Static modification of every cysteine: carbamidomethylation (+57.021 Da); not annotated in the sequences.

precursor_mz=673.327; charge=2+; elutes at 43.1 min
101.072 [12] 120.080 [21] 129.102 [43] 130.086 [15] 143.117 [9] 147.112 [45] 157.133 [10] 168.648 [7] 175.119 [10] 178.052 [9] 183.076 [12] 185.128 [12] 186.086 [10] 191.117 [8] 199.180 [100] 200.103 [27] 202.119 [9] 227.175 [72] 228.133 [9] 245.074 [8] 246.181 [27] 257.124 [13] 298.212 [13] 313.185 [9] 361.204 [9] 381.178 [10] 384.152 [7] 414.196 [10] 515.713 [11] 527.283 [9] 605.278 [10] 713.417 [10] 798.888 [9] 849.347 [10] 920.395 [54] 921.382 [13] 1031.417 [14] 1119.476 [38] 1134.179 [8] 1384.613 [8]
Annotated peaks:
147.112,y1
246.181,y2
361.204,y3
605.278,y5
849.347,y7
1119.476,y10
227.175,b2
298.212,b3
129.102,y1-H2O
130.086,y1-NH3
1031.417,y9-NH3
515.713,y9-H2O++
199.180,a2
157.133,int(LA-CO)
185.128,int(LA)
200.103,int(AQ)
245.074,int(ED)
313.185,int(LAQ)
101.072,Q immonium
Possible sequences:
1. LLAQAEDEDDVK (confidence 0.99)
PTMs: none; Elemental formula: C56H92N14O24; Matched intensity: 65%; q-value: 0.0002; Species: Saccharomyces cerevisiae; Observed mass: 1344.639 Da

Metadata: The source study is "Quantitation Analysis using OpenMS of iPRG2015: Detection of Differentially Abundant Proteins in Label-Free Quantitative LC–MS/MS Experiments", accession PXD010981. Organism of origin: Saccharomyces cerevisiae. Recorded for this sample: strain: S288c (ATCC 204508); material: tryptic digest of whole cells with spiked-in protein digests; spike-in mixture: sample 1. Proteins were subjected to digestion with trypsin. Note that the data were acquired on Q Exactive with HCD fragmentation.